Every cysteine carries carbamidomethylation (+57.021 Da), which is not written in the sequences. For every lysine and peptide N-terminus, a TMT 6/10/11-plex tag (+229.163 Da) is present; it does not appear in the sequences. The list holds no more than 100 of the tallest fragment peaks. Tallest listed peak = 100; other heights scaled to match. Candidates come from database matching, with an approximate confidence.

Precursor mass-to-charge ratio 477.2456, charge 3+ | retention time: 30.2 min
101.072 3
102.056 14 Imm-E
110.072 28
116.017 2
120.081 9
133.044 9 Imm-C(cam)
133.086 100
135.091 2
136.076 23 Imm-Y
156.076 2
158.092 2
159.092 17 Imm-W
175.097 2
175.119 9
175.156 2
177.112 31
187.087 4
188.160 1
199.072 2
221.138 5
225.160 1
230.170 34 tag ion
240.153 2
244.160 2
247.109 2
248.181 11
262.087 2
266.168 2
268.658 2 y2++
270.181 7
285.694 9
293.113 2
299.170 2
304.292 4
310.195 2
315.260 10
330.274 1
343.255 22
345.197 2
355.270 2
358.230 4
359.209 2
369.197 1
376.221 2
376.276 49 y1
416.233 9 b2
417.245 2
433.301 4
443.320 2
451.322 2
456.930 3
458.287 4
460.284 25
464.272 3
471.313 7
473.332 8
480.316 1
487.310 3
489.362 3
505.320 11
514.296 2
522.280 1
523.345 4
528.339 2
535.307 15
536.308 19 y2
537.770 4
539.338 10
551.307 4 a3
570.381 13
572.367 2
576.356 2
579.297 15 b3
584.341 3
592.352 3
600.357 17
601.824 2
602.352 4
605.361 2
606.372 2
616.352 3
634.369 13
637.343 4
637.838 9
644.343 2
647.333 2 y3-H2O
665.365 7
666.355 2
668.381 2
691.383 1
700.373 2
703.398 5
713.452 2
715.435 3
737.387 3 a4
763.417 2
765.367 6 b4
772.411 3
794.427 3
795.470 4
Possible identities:
* GEYWECK	85%
Modifications: only the fixed ones
Theoretical neutral mass: 1428.7113 Da
Error: +2.5 ppm
Bonds covered: 5 of 6
Taxon: Rattus norvegicus
Residues the ladder does not order: G1-E2

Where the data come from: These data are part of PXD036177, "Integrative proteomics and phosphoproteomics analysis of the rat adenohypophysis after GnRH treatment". Biological source: Rattus norvegicus. Recorded for this sample: material: adenohypophysis; multiplexed conditions: negative control and GnRH (gonadorelin) treated. The digesting enzyme was trypsin. Run on Q Exactive HF, fragmented with HCD.